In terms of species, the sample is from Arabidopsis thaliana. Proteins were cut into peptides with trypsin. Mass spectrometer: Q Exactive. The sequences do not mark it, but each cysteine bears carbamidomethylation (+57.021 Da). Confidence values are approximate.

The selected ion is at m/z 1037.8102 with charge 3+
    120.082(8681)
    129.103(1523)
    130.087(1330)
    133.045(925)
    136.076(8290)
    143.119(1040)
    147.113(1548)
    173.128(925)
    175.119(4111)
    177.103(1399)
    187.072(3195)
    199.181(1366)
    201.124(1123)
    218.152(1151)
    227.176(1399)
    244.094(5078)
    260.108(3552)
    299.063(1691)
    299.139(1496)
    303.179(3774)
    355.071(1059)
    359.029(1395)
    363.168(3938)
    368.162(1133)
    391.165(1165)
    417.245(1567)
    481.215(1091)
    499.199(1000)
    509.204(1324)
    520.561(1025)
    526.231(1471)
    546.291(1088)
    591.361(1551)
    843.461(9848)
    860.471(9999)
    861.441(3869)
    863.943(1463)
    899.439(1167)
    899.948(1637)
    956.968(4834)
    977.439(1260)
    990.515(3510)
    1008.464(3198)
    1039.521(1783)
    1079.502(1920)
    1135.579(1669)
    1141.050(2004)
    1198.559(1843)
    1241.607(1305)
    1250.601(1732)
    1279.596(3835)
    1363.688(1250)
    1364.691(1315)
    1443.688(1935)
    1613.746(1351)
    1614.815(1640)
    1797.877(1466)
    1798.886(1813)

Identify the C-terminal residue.
K (lysine).

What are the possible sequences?
GEGFYYDGFYGELGLSDNHFPSIEAGAAK
Confidence in the match: 99%

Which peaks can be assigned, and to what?
120.082 [immonium F]; 129.103 [y(1)-H2O]; 130.087 [y(1)-NH3]; 136.076 [immonium Y]; 147.113 [y(1)]; 187.072 [b(2)]; 201.124 [y(2)-NH3]; 218.152 [y(2)]; 244.094 [b(3)]; 363.168 [a(4)]; 368.162 [internal GFY]; 391.165 [b(4)]; 417.245 [y(5)]; 546.291 [y(6)]; 843.461 [y(9)]; 863.943 [y(17)^2+]; 956.968 [y(19)^2+]; 990.515 [y(10)]; 1241.607 [y(12)]; 1279.596 [y(24)^2+]; 1443.688 [y(14)]

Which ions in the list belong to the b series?
b2, b3 and b4.

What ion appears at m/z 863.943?
The ion y(17)^2+ accounts for m/z 863.943: the last 17 residues (LGLSDNHFPSIEAGAAK), charge 2+.

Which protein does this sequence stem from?
Threonine--tRNA ligase, mitochondrial 1 (THRRS, O04630), residues 174 to 202; it is shared, with other genes numbering 3.